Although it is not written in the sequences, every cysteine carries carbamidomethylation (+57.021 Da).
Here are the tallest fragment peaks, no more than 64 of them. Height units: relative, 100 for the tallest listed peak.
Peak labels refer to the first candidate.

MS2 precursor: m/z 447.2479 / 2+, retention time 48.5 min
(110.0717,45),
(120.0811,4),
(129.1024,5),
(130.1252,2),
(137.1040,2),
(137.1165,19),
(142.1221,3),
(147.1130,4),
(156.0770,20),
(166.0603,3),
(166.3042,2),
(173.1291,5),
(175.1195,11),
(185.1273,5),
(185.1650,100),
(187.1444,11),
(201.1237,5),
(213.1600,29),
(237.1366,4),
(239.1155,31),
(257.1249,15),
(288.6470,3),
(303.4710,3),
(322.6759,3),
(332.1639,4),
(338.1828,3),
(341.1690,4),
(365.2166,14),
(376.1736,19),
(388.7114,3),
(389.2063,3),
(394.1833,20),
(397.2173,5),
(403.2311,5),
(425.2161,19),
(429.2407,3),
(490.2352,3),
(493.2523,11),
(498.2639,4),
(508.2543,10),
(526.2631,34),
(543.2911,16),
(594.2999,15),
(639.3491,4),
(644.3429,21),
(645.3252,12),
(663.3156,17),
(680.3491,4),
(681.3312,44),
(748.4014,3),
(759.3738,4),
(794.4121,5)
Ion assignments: 185.1650 is a2 | 110.0717 is H immonium | 681.3312 is y6 | 239.1155 is y2-H2O | 213.1600 is b2 | 394.1833 is y3 | 156.0770 is y1 | 376.1736 is y3-H2O | 425.2161 is internal STVH | 663.3156 is y6-H2O | 257.1249 is y2 | 594.2999 is y5 | 493.2523 is y4 | 201.1237 is internal LS | 794.4121 is y7 | 173.1291 is internal LS-CO | 341.1690 is y6^2 | 332.1639 is y6-H2O^2 | 237.1366 is internal VH | 338.1828 is internal TVH | 288.6470 is y5-H2O^2
First choice: VLSTVHTH [0.99]
Modified residues: none; Chemical formula: C39H64N12O12; Theoretical neutral mass: 892.4767 Da; Precursor mass error: +5.1 ppm; Bond coverage: 7 of 7; Protein match: Aminoacyl tRNA synthase complex-interacting multifunctional protein 2 (AIMP2, Q13155); Taxon: Homo sapiens

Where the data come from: Sample species: Homo sapiens. Conditions of this sample: material: formalin-fixed paraffin-embedded tumor tissue; clinical group: diffuse large B-cell lymphoma; mixed: patient tumor and super-SILAC cell line standard; extract: tryptic peptides, strong anion exchange fractionation. The technique used to fragment the peptides was HCD.